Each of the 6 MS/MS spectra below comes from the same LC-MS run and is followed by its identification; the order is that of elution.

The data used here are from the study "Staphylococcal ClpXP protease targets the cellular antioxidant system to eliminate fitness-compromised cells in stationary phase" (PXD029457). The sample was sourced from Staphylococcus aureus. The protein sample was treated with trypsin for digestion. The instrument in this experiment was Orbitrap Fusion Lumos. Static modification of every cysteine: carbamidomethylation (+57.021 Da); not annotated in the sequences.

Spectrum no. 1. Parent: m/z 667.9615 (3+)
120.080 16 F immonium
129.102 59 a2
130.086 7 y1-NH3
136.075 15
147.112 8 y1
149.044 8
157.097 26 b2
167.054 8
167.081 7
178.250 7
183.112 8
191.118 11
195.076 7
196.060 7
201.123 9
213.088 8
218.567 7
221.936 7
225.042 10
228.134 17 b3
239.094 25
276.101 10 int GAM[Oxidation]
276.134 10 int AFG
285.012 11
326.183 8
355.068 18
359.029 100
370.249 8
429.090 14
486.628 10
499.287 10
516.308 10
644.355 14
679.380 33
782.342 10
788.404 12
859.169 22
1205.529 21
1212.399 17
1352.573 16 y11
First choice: GVAFGAM[Oxidation]FSDSEDLM[Oxidation]HQK (confidence 90%)
Share of listed intensity explained: 27%

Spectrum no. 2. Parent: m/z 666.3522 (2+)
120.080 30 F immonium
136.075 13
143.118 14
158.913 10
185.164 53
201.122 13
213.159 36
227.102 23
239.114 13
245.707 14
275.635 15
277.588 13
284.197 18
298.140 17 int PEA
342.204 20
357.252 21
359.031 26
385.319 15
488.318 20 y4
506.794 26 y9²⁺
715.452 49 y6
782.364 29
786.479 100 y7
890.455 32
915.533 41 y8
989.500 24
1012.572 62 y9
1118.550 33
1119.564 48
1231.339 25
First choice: FGDPEAQVLLSR (confidence 90%)
Share of listed intensity explained: 41%

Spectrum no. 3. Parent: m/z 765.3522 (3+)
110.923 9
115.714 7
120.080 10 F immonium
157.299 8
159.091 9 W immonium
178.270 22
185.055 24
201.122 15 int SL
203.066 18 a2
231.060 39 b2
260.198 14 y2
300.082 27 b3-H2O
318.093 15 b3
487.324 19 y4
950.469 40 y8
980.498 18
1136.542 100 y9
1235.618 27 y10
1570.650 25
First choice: DDSLENTFHVWCTSDNLLK (confidence 90%)
Share of listed intensity explained: 75%

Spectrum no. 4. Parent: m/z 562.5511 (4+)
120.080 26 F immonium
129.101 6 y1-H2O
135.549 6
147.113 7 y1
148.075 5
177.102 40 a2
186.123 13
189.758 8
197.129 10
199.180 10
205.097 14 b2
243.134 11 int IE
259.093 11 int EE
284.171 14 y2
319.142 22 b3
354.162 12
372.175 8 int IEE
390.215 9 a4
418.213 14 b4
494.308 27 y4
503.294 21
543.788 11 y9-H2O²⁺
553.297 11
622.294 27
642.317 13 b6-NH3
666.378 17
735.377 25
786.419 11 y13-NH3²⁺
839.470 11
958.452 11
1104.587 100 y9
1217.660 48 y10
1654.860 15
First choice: GFNVQIEELIGDFYKPIHK (confidence 90%)
Share of listed intensity explained: 66%

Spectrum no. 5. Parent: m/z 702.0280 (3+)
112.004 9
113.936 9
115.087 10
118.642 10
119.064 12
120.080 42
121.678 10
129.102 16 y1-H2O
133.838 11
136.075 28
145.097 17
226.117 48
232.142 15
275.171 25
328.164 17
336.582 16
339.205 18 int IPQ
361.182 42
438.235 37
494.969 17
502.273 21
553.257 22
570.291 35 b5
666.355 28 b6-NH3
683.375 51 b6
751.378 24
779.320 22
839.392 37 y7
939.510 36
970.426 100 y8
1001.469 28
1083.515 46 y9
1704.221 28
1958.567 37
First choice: QIDNVIPQLIMEMTTETK (confidence 90%)
Share of listed intensity explained: 36%

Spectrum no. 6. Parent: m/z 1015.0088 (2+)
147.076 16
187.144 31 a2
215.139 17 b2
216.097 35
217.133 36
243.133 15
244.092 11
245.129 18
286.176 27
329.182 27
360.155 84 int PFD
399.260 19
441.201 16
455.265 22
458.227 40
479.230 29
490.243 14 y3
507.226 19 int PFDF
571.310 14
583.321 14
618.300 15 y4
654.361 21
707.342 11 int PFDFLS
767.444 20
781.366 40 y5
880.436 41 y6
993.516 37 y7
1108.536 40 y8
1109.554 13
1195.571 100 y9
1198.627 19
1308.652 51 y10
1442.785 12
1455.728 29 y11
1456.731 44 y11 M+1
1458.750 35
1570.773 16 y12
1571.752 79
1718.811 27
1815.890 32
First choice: TLPFDFLSDIVYQWER (confidence 99%)
Share of listed intensity explained: 50%